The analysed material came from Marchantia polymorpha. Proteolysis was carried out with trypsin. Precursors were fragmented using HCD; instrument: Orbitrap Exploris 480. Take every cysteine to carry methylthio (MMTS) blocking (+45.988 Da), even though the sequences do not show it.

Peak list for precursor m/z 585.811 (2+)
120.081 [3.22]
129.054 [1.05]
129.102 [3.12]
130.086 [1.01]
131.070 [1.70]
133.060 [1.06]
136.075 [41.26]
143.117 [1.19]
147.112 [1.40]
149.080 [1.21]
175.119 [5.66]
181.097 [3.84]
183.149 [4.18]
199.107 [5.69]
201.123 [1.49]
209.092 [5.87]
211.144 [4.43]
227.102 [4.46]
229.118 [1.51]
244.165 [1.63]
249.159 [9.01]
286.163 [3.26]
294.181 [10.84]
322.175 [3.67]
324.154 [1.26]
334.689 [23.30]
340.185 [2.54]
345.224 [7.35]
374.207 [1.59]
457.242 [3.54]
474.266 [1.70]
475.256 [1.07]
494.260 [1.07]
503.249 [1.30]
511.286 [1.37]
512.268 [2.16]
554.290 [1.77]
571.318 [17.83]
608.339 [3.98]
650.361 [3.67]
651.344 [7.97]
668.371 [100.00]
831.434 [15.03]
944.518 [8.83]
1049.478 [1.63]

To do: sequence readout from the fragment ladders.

Precursor neutral mass is 1169.607 Da (m/z 585.811, charge state 2+).

y series (read from the C-terminus; start 19.018, water plus a proton):
y1 175.119: +156.101 = R
y3 345.224: +170.105 = a gap that could be A + V, or G + L/I
y4 474.266: +129.042 = E
y5 571.318: +97.052 = P
y6 668.371: +97.053 = P
y7 831.434: +163.063 = Y
y8 944.518: +113.084 = L/I
From: last y ion; to: whole peptide (MH+); difference: 226.10 = a gap that could be E + P

b ladder, read from the N-terminal end, beginning with a proton (1.007):
b2 227.102: +226.095 = a gap that could be E + P
b3 340.185: +113.083 = L/I
b4 503.249: +163.064 = Y

From these steps alone: {226.095}LYPPE{170.105}R. Each L may be isoleucine.

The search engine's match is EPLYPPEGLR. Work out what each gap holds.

226.095 = EP (calculated 226.095)
170.105 = GL (calculated 170.106)
Whole peptide: calculated 1169.608 Da, measured 1169.607.

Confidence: 99%
Fragment assignments:
136.075,imm Y
175.119,y1
183.149,internal-PL-CO
199.107,a2
209.092,b2-H2O
211.144,internal-PL
227.102,b2
286.163,y5 2+
322.175,b3-H2O
324.154,internal-PPE
334.689,y6 2+
340.185,b3
345.224,y3
374.207,internal-PLY
457.242,y4-NH3
474.266,y4
475.256,a4
494.260,internal-PPEGL
503.249,b4
554.290,y5-NH3
571.318,y5
650.361,y6-H2O
651.344,y6-NH3
668.371,y6
831.434,y7
944.518,y8